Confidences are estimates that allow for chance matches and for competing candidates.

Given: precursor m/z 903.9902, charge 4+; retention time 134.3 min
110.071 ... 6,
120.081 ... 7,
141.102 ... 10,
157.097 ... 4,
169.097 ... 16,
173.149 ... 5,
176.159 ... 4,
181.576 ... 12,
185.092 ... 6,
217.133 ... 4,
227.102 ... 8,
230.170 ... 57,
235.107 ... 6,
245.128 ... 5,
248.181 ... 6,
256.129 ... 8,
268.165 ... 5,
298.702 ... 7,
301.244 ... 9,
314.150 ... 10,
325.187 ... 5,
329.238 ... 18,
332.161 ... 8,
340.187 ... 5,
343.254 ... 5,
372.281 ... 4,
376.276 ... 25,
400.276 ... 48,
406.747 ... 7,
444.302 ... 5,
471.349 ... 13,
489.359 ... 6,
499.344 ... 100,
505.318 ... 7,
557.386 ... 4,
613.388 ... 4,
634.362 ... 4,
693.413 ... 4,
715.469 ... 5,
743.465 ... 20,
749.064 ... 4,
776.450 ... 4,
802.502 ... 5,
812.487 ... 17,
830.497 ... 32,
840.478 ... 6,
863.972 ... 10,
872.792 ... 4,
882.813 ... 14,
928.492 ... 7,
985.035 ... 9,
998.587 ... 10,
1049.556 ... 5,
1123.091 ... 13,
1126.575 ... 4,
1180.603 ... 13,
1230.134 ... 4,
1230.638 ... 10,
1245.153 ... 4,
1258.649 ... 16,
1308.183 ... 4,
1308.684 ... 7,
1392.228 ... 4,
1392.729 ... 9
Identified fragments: 376.28 = y1+ +K(+229.16); 505.32 = y2+ +E; 634.36 = y3+ +E; 863.97 = y10++; 928.49 = y11++ +E; 985.04 = y12++ +L; 1049.56 = y13++ +E; 1123.09 = y14++ +F; 749.06 = y14+++; 1180.60 = y15++ +D; 1230.13 = y16++ +V; 1258.65 = y17++ +G; 1308.18 = y18++ +V; 1392.23 = y20++ +PA; 329.24 = b1+ +(+229.16)-V; 400.28 = b2+ +A; 499.34 = b3+ +V; 743.47 = b5+ +PF; 830.50 = b6+ +S; 998.59 = b8+ +PA; 812.49 = b6-H2O+; 301.24 = a1+; 372.28 = a2+; 471.35 = a3+; 715.47 = a5+; 802.50 = a6+; 141.10 = int PA-CO; 157.10 = int VG; 169.10 = int PA; 185.09 = int SP; 217.13 = int PF-CO; 235.11 = int FS; 245.13 = int PF; 256.13 = int SPA; 268.17 = int AVP; 314.15 = int PFS-H2O; 325.19 = int PAVG; 332.16 = int PFS; 120.08 = imm(F); 230.17 = intact tag; 1230.64 = y16++ M+1; 1308.68 = y18++ M+1; 1392.73 = y20++ M+1
Call: (+229.16)-VAVPFSPAVGVDFELESFSERK(+229.16)EEEK(+229.16) - 99%
Modifications: a TMT 6/10/11-plex tag on the N-terminus, a TMT 6/10/11-plex tag on K22 and a TMT 6/10/11-plex tag on K26 | Chemical formula: C156[13C]12H261N34[15N]3O50 | Calculated mass: 3611.9332 Da | Error: -0.4 ppm | Explained intensity: 83% | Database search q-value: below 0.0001 | Protein: Carboxypeptidase E (Cpe, Q00493) | Position in protein: 435-460 | Protein's organism: Mus musculus | Measured neutral mass: 3611.932 Da

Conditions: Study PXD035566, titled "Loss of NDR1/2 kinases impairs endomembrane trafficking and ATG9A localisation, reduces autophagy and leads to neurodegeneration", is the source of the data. The material is from Mus musculus. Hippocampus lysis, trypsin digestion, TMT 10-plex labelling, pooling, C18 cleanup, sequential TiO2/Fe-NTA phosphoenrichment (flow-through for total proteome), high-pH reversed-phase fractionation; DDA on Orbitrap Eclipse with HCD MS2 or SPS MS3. Conditions of this sample: strain: C57BL/6J background; material: hippocampus; time: postnatal day 20; extract: total proteome (phospho-enrichment flow-through), high-pH reversed-phase fraction; tmt mix: 5 control and 5 Ndr1/2 double knockout hippocampi; fraction: high-pH fraction 4. Protease used: trypsin. The fragmentation method was HCD, and the measurements were made on Orbitrap Eclipse.